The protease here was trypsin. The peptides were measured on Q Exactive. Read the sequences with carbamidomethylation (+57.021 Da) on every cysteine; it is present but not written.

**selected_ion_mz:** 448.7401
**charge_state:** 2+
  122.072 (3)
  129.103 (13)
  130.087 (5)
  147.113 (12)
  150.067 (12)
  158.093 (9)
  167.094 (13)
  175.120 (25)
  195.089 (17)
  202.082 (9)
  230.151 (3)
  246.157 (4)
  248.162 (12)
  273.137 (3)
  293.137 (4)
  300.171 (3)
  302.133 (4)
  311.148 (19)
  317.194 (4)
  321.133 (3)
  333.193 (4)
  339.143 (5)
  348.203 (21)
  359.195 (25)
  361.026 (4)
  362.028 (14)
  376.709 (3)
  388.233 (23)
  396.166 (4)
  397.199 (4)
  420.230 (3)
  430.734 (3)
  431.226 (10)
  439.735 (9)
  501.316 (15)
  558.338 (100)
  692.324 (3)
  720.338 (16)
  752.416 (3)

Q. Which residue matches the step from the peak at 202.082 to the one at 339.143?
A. They sit 137.061 apart, and that matches histidine (H) (residue mass 137.059).

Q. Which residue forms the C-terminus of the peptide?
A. R (arginine).

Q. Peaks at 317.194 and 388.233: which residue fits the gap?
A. Spacing 71.039 -> alanine (A), residue mass 71.037.

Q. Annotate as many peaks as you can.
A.
  175.12 y1 +R
  246.16 y2 +A
  317.19 y3 +A
  388.23 y4 +A
  501.32 y5 +I
  558.34 y6 +G
  348.20 y7++ +H
  752.42 y8 +G
  376.71 y8++
  420.23 y9++ +S
  202.08 b3 +GSG
  339.14 b4 +H
  396.17 b5 +G
  158.09 y1-NH3
  300.17 y3-NH3
  321.13 b4-H2O
  311.15 a4
  439.74 precursor-H2O++
  167.09 internal GH-CO
  195.09 internal GH

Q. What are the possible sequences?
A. GSGHGIAAAR
How sure: 99%
Alternative assignments: none

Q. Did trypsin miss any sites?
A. No, none.

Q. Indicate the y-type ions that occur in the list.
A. y1, y2, y3, y4, y5, y6, y7, y8 and y9.

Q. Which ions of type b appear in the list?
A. b3, b4 and b5.